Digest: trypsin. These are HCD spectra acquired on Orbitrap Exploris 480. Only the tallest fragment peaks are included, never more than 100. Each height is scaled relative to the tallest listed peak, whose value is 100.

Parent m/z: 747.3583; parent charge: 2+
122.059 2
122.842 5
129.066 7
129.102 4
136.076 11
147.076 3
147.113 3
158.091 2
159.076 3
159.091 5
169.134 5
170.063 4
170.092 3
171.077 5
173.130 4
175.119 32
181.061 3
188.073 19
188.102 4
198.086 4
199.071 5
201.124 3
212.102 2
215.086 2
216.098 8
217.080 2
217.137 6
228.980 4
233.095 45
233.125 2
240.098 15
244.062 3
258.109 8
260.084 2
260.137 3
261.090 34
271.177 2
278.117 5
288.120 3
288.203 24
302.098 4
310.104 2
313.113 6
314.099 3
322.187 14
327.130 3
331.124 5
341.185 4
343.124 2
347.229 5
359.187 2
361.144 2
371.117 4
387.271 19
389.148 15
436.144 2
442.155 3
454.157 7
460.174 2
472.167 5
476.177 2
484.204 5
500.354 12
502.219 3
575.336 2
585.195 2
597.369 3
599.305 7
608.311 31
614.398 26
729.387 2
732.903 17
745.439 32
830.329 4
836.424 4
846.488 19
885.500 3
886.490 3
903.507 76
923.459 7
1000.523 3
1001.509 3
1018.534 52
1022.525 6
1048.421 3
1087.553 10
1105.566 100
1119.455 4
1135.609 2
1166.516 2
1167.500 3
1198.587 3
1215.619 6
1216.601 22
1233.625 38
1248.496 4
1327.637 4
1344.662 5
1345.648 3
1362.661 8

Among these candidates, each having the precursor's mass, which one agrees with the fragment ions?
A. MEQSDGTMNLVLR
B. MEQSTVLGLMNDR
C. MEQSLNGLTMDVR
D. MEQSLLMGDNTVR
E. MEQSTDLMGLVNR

Choice A (MEQSDGTMNLVLR).

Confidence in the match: 0.99
Assigned peaks:
175.119,y1
288.203,y2
387.271,y3
500.354,y4
614.398,y5
745.439,y6
846.488,y7
903.507,y8
1018.534,y9
1105.566,y10
1233.625,y11
1362.661,y12
261.090,b2
389.148,b3
476.177,b4
158.091,y1-17
271.177,y2-17
597.369,y5-17
885.500,y8-18
1000.523,y9-18
1001.509,y9-17
1087.553,y10-18
1215.619,y11-18
1216.601,y11-17
608.311,y11-18^2
1344.662,y12-18
1345.648,y12-17
233.095,a2
159.076,internal GT
188.102,internal QS-28
198.086,internal QS-18
216.098,internal QS
240.098,internal EQ-18
258.109,internal EQ
313.113,internal QSD-18
331.124,internal QSD
Another precursor seems to contribute: SLSAIVSPTVNSYR (2+, m/z 747.40): b2 201.124, y7 836.424, y8 923.459, y9 1022.525, y10 1135.609